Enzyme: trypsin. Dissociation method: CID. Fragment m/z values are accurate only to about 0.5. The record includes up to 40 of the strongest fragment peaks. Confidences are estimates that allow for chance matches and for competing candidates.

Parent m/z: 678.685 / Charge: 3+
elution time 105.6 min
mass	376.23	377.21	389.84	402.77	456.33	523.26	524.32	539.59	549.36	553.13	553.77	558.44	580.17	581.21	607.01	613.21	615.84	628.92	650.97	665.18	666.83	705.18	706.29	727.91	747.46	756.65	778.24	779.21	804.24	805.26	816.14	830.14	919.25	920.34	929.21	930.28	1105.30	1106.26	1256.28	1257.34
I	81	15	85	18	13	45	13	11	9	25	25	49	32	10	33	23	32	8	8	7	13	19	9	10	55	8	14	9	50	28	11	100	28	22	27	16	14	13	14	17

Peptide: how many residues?
13 residues.

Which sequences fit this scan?
  [TMT6plex]-SIQFVDWC[Trioxidation]PTGFK[TMT6plex], 0.90

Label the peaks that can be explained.
y1 376.23 | y1 iso1 377.21 | y5^2 389.84 | b5^2 402.77 | y2 523.26 | y2 iso1 524.32 | b7^2 553.13 | y7^2 558.44 | y3 580.17 | y3 iso1 581.21 | y8^2 615.84 | b8^2 628.92 | y9^2 665.18 | b4 705.18 | b4 iso1 706.29 | b10^2 727.91 | b11-H2O^2 747.46 | b11^2 756.65 | y5 778.24 | y5 iso1 779.21 | b5 804.24 | b5 iso1 805.26 | b12^2 830.14 | b6 919.25 | y6 929.21 | y6 iso1 930.28 | b7 1105.30 | b8 1256.28

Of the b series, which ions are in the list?
b4, b5, b6, b7, b8, b10, b11 and b12.